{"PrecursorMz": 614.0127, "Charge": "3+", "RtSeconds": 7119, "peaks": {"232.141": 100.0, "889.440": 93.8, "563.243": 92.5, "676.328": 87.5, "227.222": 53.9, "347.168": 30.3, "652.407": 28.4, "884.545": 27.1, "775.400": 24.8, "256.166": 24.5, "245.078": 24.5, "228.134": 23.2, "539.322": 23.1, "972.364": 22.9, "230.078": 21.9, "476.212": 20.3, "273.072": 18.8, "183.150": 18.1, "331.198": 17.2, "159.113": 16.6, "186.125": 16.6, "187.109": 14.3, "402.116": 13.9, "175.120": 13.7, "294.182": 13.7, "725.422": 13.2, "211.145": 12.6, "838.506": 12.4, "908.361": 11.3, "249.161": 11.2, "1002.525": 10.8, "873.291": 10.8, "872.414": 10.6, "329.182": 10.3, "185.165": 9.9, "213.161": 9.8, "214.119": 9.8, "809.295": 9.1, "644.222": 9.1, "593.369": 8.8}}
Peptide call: VSPITINLINVLSEN[Deamidated]GR
Conf.: high, 99%
Molecular formula: C80H138N22O27
Calculated monoisotopic mass: 1839.0102 Da
Share of listed intensity explained: 76%
Backbone bonds with an ion: 11 of 16
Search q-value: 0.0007
Protein match: ATP synthase peripheral stalk subunit OSCP, mitochondrial (atp5po, Q6DRD1)
Protein positions: 98-114
Protein's organism: Danio rerio
Neutral mass: 1839.016 Da
Residues whose order the peaks leave open: V1-S2, P3-N7
Explained peaks: 232.141 (y2), 889.440 (y8), 563.243 (y5), 676.328 (y6), 347.168 (y3), 652.407 (internal PITINL), 775.400 (y7), 256.166 (a3), 245.078 (internal EN[Deamidated]), 228.134 (internal IN), 539.322 (internal PITIN), 476.212 (y4), 183.150 (internal PI-CO), 159.113 (a2), 186.125 (internal NV-CO), 187.109 (b2), 175.120 (y1), 725.422 (b7), 211.145 (internal PI), 838.506 (b8), 1002.525 (y9), 872.414 (y8-NH3), 329.182 (internal TIN), 185.165 (internal VL-CO), 213.161 (internal VL), 214.119 (internal NV), 593.369 (b6-H2O)

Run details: The sample is from Danio rerio. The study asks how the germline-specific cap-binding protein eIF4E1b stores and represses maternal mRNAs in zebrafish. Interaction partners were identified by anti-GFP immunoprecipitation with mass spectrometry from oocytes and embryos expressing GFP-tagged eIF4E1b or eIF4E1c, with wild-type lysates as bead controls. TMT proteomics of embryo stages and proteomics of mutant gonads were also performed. Digestion: trypsin. Precursors were fragmented using HCD.